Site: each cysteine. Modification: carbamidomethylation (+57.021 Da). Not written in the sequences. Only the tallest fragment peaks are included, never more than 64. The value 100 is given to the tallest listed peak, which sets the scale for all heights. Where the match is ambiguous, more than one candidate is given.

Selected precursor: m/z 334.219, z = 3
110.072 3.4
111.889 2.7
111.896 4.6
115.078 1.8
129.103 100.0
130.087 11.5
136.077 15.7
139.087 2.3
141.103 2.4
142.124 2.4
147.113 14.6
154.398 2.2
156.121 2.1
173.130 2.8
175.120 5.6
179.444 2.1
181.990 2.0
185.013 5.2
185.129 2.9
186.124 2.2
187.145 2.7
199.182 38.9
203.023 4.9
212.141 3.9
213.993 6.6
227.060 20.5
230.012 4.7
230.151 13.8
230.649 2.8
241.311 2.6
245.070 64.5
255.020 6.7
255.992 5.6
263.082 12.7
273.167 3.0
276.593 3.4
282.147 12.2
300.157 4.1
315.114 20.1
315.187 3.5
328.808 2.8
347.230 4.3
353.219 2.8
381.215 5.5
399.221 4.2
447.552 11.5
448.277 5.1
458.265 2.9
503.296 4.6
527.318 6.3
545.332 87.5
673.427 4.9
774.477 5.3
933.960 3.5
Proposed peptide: LITKPTTVK 99%
Matched intensity: 52%; Protein match: C2 domain-containing protein 2 (C2CD2, Q9Y426); Position in protein: 229-237; Organism: Homo sapiens; Measured neutral mass: 999.635 Da; Order not fixed by the main ion series: T7-V8
Assignments: 129.10 = y1-H2O; 130.09 = y1-NH3; 147.11 = y1; 199.18 = a2; 273.17 = y5 2+; 282.15 = int PTT-H2O; 300.16 = int PTT; 347.23 = y3; 448.28 = y4; 527.32 = y5-H2O; 545.33 = y5; 673.43 = y6; 774.48 = y7

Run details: Source species: Homo sapiens. Fragmentation = HCD.